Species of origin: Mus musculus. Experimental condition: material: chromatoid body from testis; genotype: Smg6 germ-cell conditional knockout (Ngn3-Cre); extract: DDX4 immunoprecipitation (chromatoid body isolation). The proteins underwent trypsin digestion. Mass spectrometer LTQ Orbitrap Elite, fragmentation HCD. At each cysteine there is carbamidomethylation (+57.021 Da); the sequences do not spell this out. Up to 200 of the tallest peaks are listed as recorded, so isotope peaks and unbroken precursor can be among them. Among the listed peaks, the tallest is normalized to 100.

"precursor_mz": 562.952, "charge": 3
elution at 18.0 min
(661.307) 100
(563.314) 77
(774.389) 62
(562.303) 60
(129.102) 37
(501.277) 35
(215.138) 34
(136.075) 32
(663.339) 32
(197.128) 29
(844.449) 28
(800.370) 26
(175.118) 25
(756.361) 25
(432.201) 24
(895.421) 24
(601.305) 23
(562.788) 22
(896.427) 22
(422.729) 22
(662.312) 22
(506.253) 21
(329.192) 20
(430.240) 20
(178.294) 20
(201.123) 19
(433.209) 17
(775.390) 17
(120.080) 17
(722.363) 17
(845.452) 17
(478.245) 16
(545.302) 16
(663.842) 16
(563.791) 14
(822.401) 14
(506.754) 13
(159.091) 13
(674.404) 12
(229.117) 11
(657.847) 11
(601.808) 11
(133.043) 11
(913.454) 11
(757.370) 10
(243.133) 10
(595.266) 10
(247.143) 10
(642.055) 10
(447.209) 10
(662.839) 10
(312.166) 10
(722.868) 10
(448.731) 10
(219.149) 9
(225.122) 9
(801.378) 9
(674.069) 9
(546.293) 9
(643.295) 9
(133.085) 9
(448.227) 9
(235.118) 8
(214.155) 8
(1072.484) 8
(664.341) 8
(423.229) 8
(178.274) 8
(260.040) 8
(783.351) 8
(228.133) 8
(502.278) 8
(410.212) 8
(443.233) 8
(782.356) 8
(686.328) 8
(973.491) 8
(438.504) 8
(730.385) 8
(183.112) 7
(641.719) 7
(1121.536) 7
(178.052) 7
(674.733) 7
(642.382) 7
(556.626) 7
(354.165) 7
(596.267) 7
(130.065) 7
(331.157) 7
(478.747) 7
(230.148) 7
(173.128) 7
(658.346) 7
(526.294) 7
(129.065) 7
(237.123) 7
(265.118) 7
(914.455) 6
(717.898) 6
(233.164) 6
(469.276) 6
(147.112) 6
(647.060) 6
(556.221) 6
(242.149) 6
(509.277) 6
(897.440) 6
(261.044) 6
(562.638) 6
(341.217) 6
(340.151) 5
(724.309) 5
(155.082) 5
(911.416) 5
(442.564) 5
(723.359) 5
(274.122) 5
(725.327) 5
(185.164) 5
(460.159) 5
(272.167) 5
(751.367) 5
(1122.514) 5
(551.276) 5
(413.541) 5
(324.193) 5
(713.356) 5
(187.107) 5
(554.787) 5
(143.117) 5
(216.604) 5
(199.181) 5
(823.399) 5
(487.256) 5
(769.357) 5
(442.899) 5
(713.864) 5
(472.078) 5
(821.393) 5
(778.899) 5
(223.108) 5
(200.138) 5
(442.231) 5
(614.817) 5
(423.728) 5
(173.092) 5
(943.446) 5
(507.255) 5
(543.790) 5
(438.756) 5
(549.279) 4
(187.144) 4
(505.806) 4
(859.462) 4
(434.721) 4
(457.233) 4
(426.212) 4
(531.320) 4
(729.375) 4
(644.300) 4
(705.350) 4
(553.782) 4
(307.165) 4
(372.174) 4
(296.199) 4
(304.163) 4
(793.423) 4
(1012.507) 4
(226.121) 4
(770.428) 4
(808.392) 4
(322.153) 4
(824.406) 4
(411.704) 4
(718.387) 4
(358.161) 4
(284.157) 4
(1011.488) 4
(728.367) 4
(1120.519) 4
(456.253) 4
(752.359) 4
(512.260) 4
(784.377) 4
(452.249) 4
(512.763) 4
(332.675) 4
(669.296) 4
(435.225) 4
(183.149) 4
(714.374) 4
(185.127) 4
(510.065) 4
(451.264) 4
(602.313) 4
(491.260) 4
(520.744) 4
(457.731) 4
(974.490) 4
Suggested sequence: QIVQGCNILCATPGR
Confidence in the match: 99%
Modified residues: only the fixed ones
Elemental formula: C69H119N23O22S2
Monoisotopic mass: 1685.8341 Da
Backbone bonds with an ion: 12 of 14
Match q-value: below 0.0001
Order not fixed by the main ion series: Q1-I2, P13-G14
Peak annotations:
- 175.118: y1
- 329.192: y3
- 430.240: y4
- 501.277: y5
- 661.307: y6
- 331.157: y6++
- 774.389: y7
- 242.149: b2
- 341.217: b3
- 469.276: b4
- 526.294: b5
- 686.328: b6
- 800.370: b7
- 913.454: b8
- 312.166: y3-NH3
- 643.295: y6-H2O
- 322.153: y6-H2O++
- 225.122: b2-NH3
- 324.193: b3-NH3
- 451.264: b4-H2O
- 452.249: b4-NH3
- 669.296: b6-NH3
- 782.356: b7-H2O
- 214.155: a2
- 460.159: internal-QGCN
- 133.043: C(cam) immonium
- 502.278: y5 isotope
- 644.300: y6-H2O isotope
- 662.312: y6 isotope
- 775.390: y7 isotope
- 801.378: b7 isotope
- 914.455: b8 isotope